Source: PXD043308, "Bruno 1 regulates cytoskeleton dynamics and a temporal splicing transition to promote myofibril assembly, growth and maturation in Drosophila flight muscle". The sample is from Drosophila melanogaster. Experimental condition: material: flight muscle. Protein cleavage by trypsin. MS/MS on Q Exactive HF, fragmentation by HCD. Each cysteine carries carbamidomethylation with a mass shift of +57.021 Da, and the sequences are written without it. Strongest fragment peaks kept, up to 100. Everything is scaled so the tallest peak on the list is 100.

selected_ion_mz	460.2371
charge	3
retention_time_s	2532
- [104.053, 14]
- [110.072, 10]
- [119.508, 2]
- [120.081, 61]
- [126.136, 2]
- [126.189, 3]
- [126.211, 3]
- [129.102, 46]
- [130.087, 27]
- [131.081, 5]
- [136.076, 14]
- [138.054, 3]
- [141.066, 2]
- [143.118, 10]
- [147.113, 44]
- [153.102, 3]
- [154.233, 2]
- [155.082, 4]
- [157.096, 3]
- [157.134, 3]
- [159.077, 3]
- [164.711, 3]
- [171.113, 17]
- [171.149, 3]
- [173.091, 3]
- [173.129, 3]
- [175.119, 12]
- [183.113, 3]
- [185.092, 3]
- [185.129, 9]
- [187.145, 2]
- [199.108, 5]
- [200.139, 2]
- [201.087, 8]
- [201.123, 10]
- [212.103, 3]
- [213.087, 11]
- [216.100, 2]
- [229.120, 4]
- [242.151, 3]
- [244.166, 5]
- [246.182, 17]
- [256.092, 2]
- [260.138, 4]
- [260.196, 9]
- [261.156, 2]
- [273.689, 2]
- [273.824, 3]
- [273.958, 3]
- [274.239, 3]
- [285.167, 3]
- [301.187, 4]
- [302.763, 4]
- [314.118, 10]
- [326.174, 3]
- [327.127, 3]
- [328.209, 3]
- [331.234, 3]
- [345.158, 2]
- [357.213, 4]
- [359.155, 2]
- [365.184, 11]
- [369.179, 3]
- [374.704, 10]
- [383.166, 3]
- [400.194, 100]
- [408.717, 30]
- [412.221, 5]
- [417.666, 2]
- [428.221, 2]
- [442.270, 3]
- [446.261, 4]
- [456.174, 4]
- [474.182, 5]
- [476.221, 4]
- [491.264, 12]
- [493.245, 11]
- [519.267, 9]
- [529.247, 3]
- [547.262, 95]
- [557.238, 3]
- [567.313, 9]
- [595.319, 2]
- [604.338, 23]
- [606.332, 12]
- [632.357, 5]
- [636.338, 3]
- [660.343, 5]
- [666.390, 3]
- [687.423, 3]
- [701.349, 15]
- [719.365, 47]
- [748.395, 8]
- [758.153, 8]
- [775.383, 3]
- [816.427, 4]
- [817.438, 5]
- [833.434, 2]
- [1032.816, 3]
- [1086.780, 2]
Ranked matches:
1. RQDFIDGTAEVK (confidence 0.99)
Modified residues: none; Formula: C59H95N17O21; Monoisotopic mass: 1377.6888 Da; Mass error: +0.5 ppm; Backbone bonds with an ion: 7 of 11; Protein: Apolipophorins (apolpp, Q9V496); Location: 2369-2380; Taxon: Drosophila melanogaster; Neutral mass: 1377.689 Da; Order taken from the database: R1-Q2, D6-T8, A9-E10
Annotated peaks:
* 120.08 = F immonium
* 129.10 = y1-H2O
* 130.09 = y1-NH3
* 131.08 = internal GT-CO
* 141.07 = internal GT-H2O
* 147.11 = y1
* 155.08 = internal TA-H2O
* 159.08 = internal GT
* 173.09 = internal TA
* 201.09 = internal AE
* 201.12 = internal ID-CO
* 229.12 = internal ID
* 246.18 = y2
* 285.17 = b2
* 357.21 = y3-H2O
* 359.16 = internal GTAE
* 383.17 = b3-NH3
* 400.19 = b3
* 446.26 = y4
* 519.27 = a4
* 529.25 = b4-H2O
* 547.26 = b4
* 632.36 = a5
* 660.34 = b5
* 701.35 = y7-H2O
* 719.37 = y7